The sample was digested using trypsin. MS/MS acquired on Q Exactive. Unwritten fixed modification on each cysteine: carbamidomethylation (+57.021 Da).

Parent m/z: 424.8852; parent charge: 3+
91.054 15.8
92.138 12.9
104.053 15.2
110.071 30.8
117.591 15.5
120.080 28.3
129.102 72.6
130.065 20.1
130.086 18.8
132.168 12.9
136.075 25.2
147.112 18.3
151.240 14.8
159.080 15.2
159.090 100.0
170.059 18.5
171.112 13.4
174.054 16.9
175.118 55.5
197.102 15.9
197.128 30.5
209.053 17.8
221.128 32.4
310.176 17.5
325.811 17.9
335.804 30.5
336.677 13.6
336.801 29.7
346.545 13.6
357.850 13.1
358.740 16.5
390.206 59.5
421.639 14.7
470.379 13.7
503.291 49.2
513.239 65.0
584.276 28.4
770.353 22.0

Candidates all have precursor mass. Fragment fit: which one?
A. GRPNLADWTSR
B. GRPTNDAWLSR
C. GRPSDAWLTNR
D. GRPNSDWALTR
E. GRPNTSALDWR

Choice C, GRPSDAWLTNR. How many b and y ions match? 1 for A, 1 for B, 6 for C, 1 for D and 1 for E.

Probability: 0.99
Peaks accounted for:
y1 +R	175.118
y3 +TN	390.206
y4 +L	503.291
b5	513.239
b6 +A	584.276
b7 +W	770.353
y5-NH3²⁺	336.677
b2-NH3	197.102
imm W	159.090